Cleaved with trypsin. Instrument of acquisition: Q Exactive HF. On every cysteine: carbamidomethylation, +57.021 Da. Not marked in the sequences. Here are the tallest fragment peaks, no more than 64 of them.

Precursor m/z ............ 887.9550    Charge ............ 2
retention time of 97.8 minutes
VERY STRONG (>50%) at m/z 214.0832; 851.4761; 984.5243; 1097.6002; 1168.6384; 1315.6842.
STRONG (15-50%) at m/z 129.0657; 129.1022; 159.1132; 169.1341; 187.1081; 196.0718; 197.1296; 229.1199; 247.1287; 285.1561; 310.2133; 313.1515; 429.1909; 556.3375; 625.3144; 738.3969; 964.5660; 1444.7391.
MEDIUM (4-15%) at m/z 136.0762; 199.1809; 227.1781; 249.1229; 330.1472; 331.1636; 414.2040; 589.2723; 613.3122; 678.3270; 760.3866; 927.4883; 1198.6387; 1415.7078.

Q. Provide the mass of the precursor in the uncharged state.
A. 1773.895 Da; that is (m/z − 1.00728) times 2.

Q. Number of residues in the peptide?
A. 17 residues in total.

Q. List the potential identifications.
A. {"GSSVEFALGFSHPVLID": 0.99}

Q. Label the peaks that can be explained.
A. 247.1287 -> y_2 | 556.3375 -> y_5 | 927.4883 -> y_8 | 984.5243 -> y_9 | 1097.6002 -> y_10 | 1168.6384 -> y_11 | 1315.6842 -> y_12 | 1444.7391 -> y_13 | 331.1636 -> b_4 | 1415.7078 -> b_14 | 229.1199 -> y_2-H2O | 214.0832 -> b_3-H2O | 313.1515 -> b_4-H2O | 589.2723 -> b_6-H2O | 159.1132 -> internal-SV-CO | 169.1341 -> internal-PV-CO | 187.1081 -> internal-SV | 197.1296 -> internal-PV | 310.2133 -> internal-PVL | 429.1909 -> internal-GFSH